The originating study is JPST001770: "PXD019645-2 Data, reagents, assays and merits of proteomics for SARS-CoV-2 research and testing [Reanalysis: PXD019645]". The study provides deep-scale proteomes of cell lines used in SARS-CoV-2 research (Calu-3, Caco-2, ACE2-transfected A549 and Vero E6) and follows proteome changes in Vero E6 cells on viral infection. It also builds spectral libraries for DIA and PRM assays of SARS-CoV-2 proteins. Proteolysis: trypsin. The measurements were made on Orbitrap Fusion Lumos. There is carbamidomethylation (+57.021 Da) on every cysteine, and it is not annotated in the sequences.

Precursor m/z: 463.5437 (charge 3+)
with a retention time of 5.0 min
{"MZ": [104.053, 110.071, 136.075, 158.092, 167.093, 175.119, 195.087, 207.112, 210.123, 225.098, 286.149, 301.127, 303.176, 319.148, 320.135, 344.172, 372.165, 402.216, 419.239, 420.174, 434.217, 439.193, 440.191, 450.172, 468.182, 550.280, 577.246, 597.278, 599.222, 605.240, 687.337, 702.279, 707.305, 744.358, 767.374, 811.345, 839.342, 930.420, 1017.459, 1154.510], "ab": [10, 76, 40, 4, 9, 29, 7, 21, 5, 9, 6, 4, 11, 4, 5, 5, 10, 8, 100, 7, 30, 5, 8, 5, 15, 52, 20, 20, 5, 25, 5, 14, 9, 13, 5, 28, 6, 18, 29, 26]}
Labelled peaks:
m/z 175.119: y1 +R
m/z 419.239: y3 +PF
m/z 210.123: y3++
m/z 550.280: y4 +M
m/z 687.337: y5 +H
m/z 344.172: y5++
m/z 744.358: y6 +G
m/z 930.420: y8 +GE
m/z 1017.459: y9 +S
m/z 1154.510: y10 +H
m/z 372.165: b3 +AYH
m/z 702.279: b7
m/z 839.342: b8 +H
m/z 420.174: b8++
m/z 158.092: y1-NH3
m/z 402.216: y3-NH3
m/z 207.112: a2
m/z 811.345: a8
m/z 167.093: int(GH-CO)
m/z 195.087: int(GH)
m/z 225.098: int(HS)
m/z 301.127: int(YH)
m/z 104.053: imm(M)
m/z 110.071: imm(H)
m/z 136.075: imm(Y)
Peptide candidates:
1. AYHSGEGHMPFR, very high, 99%
Modified residues: none | Formula: C61H85N19O17S | Monoisotopic mass: 1387.6092 Da | Intensity explained: 76% | Bond coverage: 8 of 11 | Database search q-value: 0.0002 | Neutral mass: 1387.609 Da | Order not fixed by the main ion series: A1-Y2, G5-E6, P10-F11